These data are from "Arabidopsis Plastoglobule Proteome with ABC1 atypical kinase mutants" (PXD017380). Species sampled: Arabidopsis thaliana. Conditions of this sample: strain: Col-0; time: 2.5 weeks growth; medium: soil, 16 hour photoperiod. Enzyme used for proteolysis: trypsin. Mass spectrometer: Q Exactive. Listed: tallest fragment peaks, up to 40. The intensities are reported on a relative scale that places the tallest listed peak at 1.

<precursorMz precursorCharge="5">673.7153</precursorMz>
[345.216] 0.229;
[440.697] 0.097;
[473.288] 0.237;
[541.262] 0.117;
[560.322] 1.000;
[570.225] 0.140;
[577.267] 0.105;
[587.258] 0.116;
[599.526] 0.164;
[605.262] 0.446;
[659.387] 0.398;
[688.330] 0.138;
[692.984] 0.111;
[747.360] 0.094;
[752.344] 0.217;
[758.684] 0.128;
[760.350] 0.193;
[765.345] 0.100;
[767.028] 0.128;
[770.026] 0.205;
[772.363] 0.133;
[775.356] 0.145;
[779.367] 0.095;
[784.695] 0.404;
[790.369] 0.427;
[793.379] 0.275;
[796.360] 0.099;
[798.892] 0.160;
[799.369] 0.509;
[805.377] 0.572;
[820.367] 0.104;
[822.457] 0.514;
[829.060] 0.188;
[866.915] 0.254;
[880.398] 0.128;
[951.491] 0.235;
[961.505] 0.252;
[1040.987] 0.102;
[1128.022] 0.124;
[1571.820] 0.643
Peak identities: none
ID: not identified